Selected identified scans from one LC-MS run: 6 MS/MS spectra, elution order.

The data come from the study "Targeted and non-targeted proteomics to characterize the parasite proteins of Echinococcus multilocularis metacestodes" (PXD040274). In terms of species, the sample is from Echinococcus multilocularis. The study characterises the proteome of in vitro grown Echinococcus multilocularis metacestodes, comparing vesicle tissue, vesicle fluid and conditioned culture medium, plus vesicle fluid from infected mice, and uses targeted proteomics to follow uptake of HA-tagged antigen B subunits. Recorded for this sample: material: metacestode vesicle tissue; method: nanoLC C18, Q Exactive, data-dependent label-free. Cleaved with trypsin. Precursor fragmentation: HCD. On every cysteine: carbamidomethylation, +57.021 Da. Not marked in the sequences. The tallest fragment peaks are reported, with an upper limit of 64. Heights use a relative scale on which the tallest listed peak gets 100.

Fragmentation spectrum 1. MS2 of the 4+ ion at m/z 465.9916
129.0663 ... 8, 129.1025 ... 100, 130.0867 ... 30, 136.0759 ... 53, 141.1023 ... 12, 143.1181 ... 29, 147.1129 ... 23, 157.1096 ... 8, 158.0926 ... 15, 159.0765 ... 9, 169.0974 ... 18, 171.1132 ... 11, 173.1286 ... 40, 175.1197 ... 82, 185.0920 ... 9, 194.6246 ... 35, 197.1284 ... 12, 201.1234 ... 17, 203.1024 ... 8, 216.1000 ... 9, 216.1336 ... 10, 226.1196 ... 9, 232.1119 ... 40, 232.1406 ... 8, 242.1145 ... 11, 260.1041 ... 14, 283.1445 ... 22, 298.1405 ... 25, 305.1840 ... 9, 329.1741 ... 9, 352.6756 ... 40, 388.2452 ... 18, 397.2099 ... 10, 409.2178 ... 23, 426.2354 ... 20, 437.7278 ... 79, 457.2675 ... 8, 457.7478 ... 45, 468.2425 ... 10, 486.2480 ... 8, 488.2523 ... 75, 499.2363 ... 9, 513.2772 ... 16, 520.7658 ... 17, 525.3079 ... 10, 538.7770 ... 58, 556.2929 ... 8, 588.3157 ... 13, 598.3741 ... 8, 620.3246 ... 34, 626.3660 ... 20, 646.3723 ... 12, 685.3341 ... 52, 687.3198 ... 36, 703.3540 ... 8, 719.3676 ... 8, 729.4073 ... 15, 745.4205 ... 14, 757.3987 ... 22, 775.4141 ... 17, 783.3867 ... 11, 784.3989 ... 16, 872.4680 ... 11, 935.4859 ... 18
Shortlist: {"CVKPAEVTTGIGSGDGRR picked at isotope +1": "99%"}
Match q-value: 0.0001
Source protein: Caspase 3 apoptosis cysteine peptidase (EmuJ_000462900, A0A068Y2Q6)
Taxon: Echinococcus multilocularis
Identified fragments: 130.0867 [y3 3+] | 141.1023 [int(PA-CO)] | 143.1181 [int(GI-CO)] | 157.1096 [y1-H2O] | 158.0926 [y1-NH3] | 159.0765 [int(TG)] | 169.0974 [int(PA)] | 171.1132 [int(GI)] | 173.1286 [int(VT-CO)] | 175.1197 [y1] | 185.0920 [int(TT-H2O)] | 194.6246 [y3 2+] | 201.1234 [int(VT)] | 203.1024 [int(TT)] | 232.1119 [a2] | 260.1041 [b2] | 298.1405 [int(PAE)] | 352.6756 [y7 2+] | 388.2452 [y3] | 397.2099 [int(PAEV)] | 409.2178 [y8 2+] | 426.2354 [int(KPAE)] | 437.7278 [y9 2+] | 486.2480 [y4-NH3] | 488.2523 [y10 2+] | 538.7770 [y11 2+] | 556.2929 [b5] | 588.3157 [y12 2+] | 685.3341 [b6] | 687.3198 [y7-NH3] | 784.3989 [b7]

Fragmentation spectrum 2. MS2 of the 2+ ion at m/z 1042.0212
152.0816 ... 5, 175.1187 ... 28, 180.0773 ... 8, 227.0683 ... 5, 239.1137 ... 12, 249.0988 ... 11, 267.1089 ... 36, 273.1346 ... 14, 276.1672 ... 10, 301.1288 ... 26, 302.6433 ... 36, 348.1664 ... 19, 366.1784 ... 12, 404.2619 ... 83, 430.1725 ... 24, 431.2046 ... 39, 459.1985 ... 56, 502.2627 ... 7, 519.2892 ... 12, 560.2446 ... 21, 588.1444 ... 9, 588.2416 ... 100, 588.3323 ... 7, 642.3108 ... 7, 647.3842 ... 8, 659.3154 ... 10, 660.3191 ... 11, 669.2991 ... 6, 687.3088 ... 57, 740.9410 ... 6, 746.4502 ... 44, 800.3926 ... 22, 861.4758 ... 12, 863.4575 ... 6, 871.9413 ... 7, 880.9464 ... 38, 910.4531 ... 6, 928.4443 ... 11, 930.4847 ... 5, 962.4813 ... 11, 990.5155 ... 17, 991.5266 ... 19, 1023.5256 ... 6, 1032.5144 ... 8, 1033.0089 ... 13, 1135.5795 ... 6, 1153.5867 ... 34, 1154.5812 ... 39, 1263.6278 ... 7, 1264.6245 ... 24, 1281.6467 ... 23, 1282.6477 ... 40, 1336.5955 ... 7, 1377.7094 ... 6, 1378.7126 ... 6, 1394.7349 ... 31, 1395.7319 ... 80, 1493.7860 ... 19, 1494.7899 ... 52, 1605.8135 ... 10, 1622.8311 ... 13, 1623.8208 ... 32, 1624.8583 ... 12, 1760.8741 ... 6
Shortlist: {"SAYHEVLQYEDVKDKTR picked at isotope +2": "99%"}
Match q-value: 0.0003
Source protein: Annexin (EmuJ_000041300, A0A087VX61)
Taxon: Echinococcus multilocularis
Identified fragments: 175.1187 [y1] | 239.1137 [int(HE-CO)] | 249.0988 [int(HE-H2O)] | 267.1089 [int(HE)] | 273.1346 [int(YH-CO)] | 276.1672 [y2] | 301.1288 [int(YH)] | 348.1664 [int(HEV-H2O)] | 366.1784 [int(HEV)] | 404.2619 [y3] | 430.1725 [int(YHE)] | 431.2046 [a4] | 459.1985 [b4] | 502.2627 [y4-NH3] | 519.2892 [y4] | 560.2446 [a5] | 588.2416 [b5] | 647.3842 [y5] | 659.3154 [a6] | 660.3191 [a6 isotope] | 669.2991 [b6-H2O] | 687.3088 [b6] | 746.4502 [y6] | 800.3926 [b7] | 861.4758 [y7] | 871.9413 [y14-NH3 2+] | 910.4531 [b8-H2O] | 928.4443 [b8] | 990.5155 [y8] | 991.5266 [y8 isotope] | 1032.5144 [prec-NH3 2+] | 1033.0089 [prec-NH3 2+ isotope] | 1135.5795 [y9-H2O] | 1153.5867 [y9] | 1154.5812 [y9 isotope] | 1263.6278 [y10-H2O] | 1264.6245 [y10-NH3] | 1281.6467 [y10] | 1282.6477 [y10 isotope] | 1377.7094 [y11-NH3] | 1378.7126 [y11-NH3 isotope] | 1394.7349 [y11] | 1395.7319 [y11 isotope] | 1493.7860 [y12] | 1494.7899 [y12 isotope] | 1605.8135 [y13-NH3] | 1622.8311 [y13] | 1623.8208 [y13 isotope]

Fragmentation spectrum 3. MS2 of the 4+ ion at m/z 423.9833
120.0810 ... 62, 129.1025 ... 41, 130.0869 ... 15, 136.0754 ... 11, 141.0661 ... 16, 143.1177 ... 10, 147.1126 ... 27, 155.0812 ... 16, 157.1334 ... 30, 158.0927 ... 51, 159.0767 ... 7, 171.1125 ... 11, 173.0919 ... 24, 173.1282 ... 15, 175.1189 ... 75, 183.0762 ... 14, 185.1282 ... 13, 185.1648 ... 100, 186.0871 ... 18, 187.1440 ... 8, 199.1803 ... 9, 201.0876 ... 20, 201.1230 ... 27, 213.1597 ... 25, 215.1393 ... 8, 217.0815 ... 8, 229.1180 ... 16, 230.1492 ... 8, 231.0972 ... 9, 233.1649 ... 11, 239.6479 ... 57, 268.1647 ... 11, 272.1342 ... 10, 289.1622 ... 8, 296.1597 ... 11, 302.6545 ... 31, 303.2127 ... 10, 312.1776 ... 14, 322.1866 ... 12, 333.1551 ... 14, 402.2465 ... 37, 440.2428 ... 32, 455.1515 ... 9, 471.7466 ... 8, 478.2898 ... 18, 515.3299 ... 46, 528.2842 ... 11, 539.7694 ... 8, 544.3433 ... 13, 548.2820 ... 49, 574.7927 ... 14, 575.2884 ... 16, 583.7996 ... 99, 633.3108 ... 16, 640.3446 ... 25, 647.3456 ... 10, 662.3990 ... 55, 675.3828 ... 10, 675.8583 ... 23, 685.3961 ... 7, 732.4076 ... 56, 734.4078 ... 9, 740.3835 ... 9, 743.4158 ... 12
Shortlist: {"LVEAIASETKGDFRR picked at isotope +1": "99%"}
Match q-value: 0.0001
Source protein: Annexin (EmuJ_000041200, A0A087VWP5)
Taxon: Echinococcus multilocularis
Identified fragments: 120.0810 [F immonium] | 141.0661 [int(AS-H2O)] | 157.1334 [int(AI-CO)] | 158.0927 [y1-NH3] | 159.0767 [int(AS)] | 173.0919 [int(EA-CO)] | 175.1189 [y1] | 183.0762 [int(EA-H2O)] | 185.1282 [int(AI)] | 185.1648 [a2] | 201.0876 [int(EA)] | 201.1230 [int(VE-CO)] | 213.1597 [b2] | 217.0815 [int(SE)] | 229.1180 [int(VE)] | 230.1492 [int(TK)] | 231.0972 [int(ET)] | 239.6479 [y3 2+] | 440.2428 [y7 2+] | 478.2898 [y3] | 539.7694 [y9-NH3 2+] | 548.2820 [y9 2+] | 574.7927 [y10-H2O 2+] | 575.2884 [y10-NH3 2+] | 583.7996 [y10 2+] | 633.3108 [y5-NH3] | 640.3446 [y11 2+] | 675.8583 [y12 2+] | 740.3835 [y13 2+]

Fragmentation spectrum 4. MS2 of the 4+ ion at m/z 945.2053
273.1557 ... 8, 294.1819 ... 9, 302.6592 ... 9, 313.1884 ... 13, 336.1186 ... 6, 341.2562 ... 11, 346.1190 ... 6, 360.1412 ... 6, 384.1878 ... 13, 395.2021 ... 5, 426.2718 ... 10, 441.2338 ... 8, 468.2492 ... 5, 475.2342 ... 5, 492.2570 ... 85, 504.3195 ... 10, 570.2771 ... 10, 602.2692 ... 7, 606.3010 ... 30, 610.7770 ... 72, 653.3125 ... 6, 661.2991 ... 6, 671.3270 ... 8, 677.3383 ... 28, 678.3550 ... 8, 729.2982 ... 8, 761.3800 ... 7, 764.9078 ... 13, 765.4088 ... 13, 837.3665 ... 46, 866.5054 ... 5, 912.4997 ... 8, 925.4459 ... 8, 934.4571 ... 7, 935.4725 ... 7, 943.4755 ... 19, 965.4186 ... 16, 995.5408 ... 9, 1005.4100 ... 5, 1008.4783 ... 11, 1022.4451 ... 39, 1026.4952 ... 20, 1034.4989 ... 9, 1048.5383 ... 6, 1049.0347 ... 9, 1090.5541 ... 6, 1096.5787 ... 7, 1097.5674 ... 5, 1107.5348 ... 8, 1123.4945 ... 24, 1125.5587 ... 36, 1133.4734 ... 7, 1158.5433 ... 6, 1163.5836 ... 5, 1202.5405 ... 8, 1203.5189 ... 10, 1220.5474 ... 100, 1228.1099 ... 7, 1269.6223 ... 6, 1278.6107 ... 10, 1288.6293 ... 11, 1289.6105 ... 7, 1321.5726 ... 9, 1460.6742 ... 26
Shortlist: {"KLVYSSSCTVYGDPSKLPLTEETPTGQCANPYGR picked at isotope +2": "99%"}
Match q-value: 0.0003
Source protein: UDP-glucose 4-epimerase (EmuJ_000984800, A0A068YIL7)
Taxon: Echinococcus multilocularis
Identified fragments: 313.1884 [int(PSK)] | 336.1186 [int(YGD)] | 341.2562 [b3] | 346.1190 [int(GQC)] | 360.1412 [int(TEE)] | 384.1878 [int(PTGQ)] | 395.2021 [y3] | 426.2718 [int(PSKL)] | 441.2338 [int(PLTE)] | 475.2342 [y4-NH3] | 492.2570 [y4] | 504.3195 [b4] | 570.2771 [int(PLTEE)] | 602.2692 [y11-NH3 2+] | 606.3010 [y5] | 610.7770 [y11 2+] | 661.2991 [y12 2+] | 671.3270 [int(PLTEET)] | 677.3383 [y6] | 765.4088 [b7] | 837.3665 [y7] | 925.4459 [b8] | 934.4571 [b17-H2O 2+] | 943.4755 [b17 2+] | 965.4186 [y8] | 1005.4100 [y9-NH3] | 1008.4783 [b9-H2O] | 1022.4451 [y9] | 1026.4952 [b9] | 1048.5383 [b19 2+] | 1049.0347 [b19 2+ isotope] | 1090.5541 [b20-NH3 2+] | 1097.5674 [a10] | 1107.5348 [b10-H2O] | 1123.4945 [y10] | 1125.5587 [b10] | 1163.5836 [b21 2+] | 1202.5405 [y11-H2O] | 1203.5189 [y11-NH3] | 1220.5474 [y11] | 1228.1099 [b22 2+] | 1269.6223 [b23-H2O 2+] | 1278.6107 [b23 2+] | 1288.6293 [b11] | 1321.5726 [y12] | 1460.6742 [b13]

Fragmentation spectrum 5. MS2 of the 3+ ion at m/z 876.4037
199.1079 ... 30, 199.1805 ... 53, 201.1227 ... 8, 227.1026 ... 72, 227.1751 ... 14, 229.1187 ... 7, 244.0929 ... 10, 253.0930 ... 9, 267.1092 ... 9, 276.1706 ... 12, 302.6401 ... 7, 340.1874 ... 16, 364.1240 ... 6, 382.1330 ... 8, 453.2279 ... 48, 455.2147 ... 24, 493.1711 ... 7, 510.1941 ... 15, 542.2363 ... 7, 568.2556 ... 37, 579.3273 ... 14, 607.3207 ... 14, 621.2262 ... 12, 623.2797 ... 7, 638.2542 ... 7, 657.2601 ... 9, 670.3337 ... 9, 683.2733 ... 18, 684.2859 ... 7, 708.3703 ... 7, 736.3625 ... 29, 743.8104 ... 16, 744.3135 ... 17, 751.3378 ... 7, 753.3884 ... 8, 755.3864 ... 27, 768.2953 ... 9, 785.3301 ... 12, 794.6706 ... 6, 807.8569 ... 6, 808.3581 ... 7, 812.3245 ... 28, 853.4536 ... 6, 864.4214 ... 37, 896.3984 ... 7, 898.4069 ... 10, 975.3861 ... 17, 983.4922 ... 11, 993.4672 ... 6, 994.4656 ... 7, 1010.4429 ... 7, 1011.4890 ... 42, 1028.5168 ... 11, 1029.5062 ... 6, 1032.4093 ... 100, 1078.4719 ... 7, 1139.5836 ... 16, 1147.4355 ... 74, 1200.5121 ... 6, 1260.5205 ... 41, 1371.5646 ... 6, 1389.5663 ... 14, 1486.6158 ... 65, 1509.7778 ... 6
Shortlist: {"LLQDHEQFKPEIDGYEDDFMR picked at isotope +2": "99%"}
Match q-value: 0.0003
Source protein: Spectrin beta chain (EmuJ_000849000, A0A068YF82)
Taxon: Echinococcus multilocularis
Identified fragments: 199.1079 [int(PE-CO)] | 199.1805 [a2] | 201.1227 [int(ID-CO)] | 227.1026 [int(PE)] | 227.1751 [b2] | 229.1187 [int(ID)] | 244.0929 [int(QD)] | 253.0930 [int(DH)] | 267.1092 [int(HE)] | 276.1706 [int(FK)] | 340.1874 [int(PEI)] | 364.1240 [int(DHE-H2O)] | 382.1330 [int(DHE)] | 453.2279 [y3] | 455.2147 [int(PEID)] | 510.1941 [int(QDHE)] | 542.2363 [int(HEQF)] | 568.2556 [y4] | 579.3273 [a5] | 607.3207 [b5] | 708.3703 [a6] | 736.3625 [b6] | 743.8104 [y12 2+] | 744.3135 [y12 2+ isotope] | 807.8569 [y13 2+] | 808.3581 [y13 2+ isotope] | 812.3245 [y6] | 864.4214 [b7] | 975.3861 [y7] | 983.4922 [a8] | 994.4656 [b8-NH3] | 1011.4890 [b8] | 1032.4093 [y8] | 1078.4719 [y17 2+] | 1139.5836 [b9] | 1147.4355 [y9] | 1260.5205 [y10] | 1371.5646 [y11-H2O] | 1389.5663 [y11] | 1486.6158 [y12]

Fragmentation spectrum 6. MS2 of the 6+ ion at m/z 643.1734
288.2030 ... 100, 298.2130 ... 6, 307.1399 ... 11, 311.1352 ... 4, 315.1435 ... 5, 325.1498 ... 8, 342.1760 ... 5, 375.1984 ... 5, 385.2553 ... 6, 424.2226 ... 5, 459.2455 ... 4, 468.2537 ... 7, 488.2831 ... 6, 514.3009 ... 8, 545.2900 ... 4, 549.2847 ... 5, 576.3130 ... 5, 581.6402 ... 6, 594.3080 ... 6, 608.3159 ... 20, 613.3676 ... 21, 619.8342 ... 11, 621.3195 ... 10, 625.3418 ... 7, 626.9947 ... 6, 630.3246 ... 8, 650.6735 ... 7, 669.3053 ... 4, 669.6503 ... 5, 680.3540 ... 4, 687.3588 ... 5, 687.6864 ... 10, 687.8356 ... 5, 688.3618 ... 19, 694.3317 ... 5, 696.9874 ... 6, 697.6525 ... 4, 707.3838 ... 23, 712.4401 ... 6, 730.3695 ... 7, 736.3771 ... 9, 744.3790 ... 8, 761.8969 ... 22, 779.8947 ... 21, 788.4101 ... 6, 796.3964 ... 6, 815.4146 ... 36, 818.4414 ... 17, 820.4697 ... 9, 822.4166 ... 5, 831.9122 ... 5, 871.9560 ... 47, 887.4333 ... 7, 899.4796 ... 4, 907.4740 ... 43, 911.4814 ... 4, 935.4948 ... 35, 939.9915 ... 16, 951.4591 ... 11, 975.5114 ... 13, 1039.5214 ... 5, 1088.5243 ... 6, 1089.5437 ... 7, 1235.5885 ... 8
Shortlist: {"LNSHGVVLDPGSTVLGVEQAGWLFHSAVHSTRPDIR picked at isotope +2": "90%"}
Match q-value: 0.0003
Source protein: Adducin related protein (EmuJ_000830600, A0A068YEQ8)
Taxon: Echinococcus multilocularis
Identified fragments: 288.2030 [y2] | 315.1435 [int(AGW)] | 459.2455 [y12 3+] | 468.2537 [b9 2+] | 545.2900 [b11 2+] | 576.3130 [y10 2+] | 608.3159 [b6] | 619.8342 [y11 2+] | 626.9947 [y16 3+] | 630.3246 [b13-H2O 2+] | 650.6735 [y17 3+] | 680.3540 [b14-NH3 2+] | 688.3618 [y12 2+] | 707.3838 [b7] | 736.3771 [y19 3+] | 761.8969 [y13 2+] | 788.4101 [y21 3+] | 818.4414 [y14 2+] | 820.4697 [b8] | 911.4814 [y15 2+] | 935.4948 [b9] | 939.9915 [y16 2+] | 975.5114 [y17 2+]